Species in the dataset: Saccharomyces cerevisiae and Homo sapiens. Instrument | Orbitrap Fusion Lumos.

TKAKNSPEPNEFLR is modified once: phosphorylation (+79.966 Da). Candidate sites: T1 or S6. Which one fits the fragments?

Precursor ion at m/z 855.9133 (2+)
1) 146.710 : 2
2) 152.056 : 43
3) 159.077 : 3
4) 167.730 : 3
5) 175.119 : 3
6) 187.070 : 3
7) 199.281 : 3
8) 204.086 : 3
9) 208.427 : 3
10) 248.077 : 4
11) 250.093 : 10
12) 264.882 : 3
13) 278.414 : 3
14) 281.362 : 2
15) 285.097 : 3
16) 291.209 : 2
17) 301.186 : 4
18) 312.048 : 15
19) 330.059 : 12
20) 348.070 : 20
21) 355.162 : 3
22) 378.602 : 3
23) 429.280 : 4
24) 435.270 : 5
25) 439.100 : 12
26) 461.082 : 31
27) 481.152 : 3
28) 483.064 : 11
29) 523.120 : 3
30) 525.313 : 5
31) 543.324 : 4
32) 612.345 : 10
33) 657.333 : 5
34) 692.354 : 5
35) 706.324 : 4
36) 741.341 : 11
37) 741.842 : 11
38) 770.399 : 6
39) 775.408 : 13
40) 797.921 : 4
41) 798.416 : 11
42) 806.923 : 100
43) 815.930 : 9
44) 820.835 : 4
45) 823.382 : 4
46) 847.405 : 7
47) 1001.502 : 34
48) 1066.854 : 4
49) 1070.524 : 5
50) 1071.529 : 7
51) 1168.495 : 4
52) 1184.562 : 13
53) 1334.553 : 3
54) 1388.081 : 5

S6, not T1, is consistent with b4 at 429.280, b5 at 543.324 and y12++ at 741.341. Site = S6; peptide = TKAKNS(+79.97)PEPNEFLR.

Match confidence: confident, 99%
Marked peaks:
* 175.12 = y1
* 301.19 = b3
* 429.28 = b4
* 435.27 = y3
* 525.31 = b5-H2O
* 543.32 = b5
* 612.35 = b6-H3PO4
* 692.35 = y12-H3PO4++
* 741.34 = y12++
* 741.84 = y12++ isotope
* 775.41 = y6
* 806.92 = precursor-H3PO4++
* 847.41 = precursor-NH3++
* 1001.50 = y8
* 1070.52 = y9-H3PO4
* 1071.53 = y9-H3PO4 isotope
* 1168.50 = y9
* 1184.56 = y10-H3PO4